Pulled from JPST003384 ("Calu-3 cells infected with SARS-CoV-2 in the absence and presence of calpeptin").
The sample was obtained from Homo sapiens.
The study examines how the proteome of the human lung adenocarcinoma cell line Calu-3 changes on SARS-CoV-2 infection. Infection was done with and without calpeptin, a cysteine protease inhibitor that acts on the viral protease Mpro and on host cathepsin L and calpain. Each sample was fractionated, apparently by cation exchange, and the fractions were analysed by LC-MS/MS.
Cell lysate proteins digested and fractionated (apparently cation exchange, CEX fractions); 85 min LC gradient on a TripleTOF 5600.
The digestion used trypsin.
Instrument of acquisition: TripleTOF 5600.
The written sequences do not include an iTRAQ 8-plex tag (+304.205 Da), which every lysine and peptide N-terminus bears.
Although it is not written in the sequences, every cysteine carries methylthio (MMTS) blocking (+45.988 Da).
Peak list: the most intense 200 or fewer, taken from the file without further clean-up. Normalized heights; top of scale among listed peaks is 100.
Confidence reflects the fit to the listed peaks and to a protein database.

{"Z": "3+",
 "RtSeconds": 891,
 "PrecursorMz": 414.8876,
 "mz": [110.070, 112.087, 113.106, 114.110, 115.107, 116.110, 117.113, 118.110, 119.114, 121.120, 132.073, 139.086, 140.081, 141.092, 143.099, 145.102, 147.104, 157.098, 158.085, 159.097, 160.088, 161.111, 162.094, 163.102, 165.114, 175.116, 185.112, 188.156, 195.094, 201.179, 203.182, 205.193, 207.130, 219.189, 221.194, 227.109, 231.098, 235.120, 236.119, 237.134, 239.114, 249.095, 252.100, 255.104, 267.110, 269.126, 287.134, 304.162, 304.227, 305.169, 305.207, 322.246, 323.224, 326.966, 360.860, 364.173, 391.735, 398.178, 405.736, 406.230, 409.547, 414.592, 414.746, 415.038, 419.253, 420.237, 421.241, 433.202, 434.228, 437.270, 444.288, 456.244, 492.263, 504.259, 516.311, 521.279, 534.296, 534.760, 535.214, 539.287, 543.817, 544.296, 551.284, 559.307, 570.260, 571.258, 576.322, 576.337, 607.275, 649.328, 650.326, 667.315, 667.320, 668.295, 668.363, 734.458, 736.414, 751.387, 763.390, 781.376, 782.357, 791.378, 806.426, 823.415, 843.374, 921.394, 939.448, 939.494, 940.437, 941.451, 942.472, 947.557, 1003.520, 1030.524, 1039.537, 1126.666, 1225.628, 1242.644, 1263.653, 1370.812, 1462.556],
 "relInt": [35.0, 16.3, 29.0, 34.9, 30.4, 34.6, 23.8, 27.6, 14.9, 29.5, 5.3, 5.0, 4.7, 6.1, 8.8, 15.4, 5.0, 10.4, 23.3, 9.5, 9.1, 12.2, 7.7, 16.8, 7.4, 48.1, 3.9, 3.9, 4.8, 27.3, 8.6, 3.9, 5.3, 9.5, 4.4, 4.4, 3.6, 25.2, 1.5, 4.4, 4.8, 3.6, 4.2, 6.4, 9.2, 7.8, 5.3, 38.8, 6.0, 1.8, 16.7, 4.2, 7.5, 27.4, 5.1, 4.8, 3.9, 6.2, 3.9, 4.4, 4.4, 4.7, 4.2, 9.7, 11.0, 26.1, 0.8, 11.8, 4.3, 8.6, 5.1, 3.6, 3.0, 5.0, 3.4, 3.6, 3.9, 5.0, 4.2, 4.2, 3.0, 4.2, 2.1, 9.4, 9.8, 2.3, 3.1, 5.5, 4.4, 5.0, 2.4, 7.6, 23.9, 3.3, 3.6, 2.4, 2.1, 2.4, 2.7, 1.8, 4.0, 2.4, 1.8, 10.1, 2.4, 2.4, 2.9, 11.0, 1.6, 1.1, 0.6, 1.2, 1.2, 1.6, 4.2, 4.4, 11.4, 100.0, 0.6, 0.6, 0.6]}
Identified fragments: 175.116 = y1 +R; 304.162 = y2 +E; 433.202 = y3 +E; 570.260 = y4 +H; 667.315 = y5 +P; 823.415 = y6 +R; 420.237 = b1 +D; 576.337 = b2 +R; 405.736 = b4++ +PH; 939.494 = b5 +E; 287.134 = y2-NH3; 559.307 = b2-NH3; 1242.644 = precursor; 110.070 = imm. H; 112.087 = imm. R-NH3; 113.106 = tag reporter; 114.110 = tag reporter; 115.107 = tag reporter; 116.110 = tag reporter; 117.113 = tag reporter; 118.110 = tag reporter; 119.114 = tag reporter; 121.120 = tag reporter; 305.169 = y2 iso1; 421.241 = b1 iso1
Best hit: DRPHEER 99%
Molecular formula: C44[13C]7H83N18[15N]O17
Precursor mass error: -0.8 ppm
Cleavages seen: 6 of 6
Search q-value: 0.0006
Protein match: Core-binding factor subunit beta (CBFB, Q13951)
Residues: 34-40
Protein's organism: Homo sapiens